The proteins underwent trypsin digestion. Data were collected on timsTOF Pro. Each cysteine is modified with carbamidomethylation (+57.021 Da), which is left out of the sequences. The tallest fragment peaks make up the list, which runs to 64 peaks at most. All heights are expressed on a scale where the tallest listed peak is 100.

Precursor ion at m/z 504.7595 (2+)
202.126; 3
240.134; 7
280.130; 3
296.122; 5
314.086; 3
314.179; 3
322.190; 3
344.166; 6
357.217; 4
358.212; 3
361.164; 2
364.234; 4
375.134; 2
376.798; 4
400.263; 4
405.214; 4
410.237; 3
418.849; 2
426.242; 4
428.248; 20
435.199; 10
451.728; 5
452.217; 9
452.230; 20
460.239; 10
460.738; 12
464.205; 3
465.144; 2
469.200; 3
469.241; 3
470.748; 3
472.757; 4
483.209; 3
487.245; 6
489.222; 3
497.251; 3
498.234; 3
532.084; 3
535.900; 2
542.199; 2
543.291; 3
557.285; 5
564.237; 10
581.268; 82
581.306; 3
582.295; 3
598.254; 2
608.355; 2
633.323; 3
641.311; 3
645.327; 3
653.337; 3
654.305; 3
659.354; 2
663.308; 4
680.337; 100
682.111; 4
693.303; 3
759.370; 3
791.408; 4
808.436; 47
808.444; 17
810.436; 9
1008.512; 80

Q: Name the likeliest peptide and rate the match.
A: AEKVEGGYR, 99%

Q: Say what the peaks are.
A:
- b4-H2O, 410.237
- b4, 428.248
- y4-NH3, 435.199
- y4, 452.230
- y8-H2O++, 460.239
- y8++, 469.241
- b5, 557.285
- y5-NH3, 564.237
- y5, 581.268
- b7-H2O, 653.337
- b7-NH3, 654.305
- y6-NH3, 663.308
- y6, 680.337
- y7-NH3, 791.408
- y7, 808.436
- precursor, 1008.512

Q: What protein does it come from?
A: Acyl-CoA dehydrogenase (CCNA_02413, A0A0H3CC12), residues 143 to 151.